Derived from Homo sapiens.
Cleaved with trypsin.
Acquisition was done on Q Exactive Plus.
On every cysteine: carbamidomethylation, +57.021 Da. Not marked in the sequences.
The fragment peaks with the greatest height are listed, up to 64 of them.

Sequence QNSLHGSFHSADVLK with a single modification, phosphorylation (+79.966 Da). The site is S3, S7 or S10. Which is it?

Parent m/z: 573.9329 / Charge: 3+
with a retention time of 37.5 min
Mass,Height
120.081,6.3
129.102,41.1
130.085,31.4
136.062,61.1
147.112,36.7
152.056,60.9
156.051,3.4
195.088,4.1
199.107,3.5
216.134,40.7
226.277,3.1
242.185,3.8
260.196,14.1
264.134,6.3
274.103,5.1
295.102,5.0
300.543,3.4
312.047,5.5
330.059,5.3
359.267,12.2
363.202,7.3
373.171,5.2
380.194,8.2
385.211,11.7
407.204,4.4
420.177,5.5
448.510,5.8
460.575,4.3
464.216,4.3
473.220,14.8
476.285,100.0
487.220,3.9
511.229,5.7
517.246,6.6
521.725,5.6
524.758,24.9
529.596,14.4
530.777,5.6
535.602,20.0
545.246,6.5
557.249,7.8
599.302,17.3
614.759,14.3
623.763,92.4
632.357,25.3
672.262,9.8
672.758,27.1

Placement on S3 fits y10^2 at 530.777 and y11^2 at 599.302; placement on S7 does not. Localization to S3 is in line with y7^2 at 385.211, y11^2 at 599.302 and y6 at 632.357; localization to S10 is not. site: S3 | peptide: QNS(ph)LHGSFHSADVLK.

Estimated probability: 98%
What each peak is:
* 147.112 = y1
* 260.196 = y2
* 359.267 = y3
* 632.357 = y6
* 385.211 = y7^2
* 530.777 = y10^2
* 599.302 = y11^2
* 623.763 = b11^2
* 129.102 = y1-18
* 130.085 = y1-17
* 242.185 = y2-18
* 614.759 = b11-18^2
* 672.262 = b12-18^2
* 672.758 = b12-17^2
* 274.103 = internal SAD
* 373.171 = internal SADV
* 120.081 = imm. F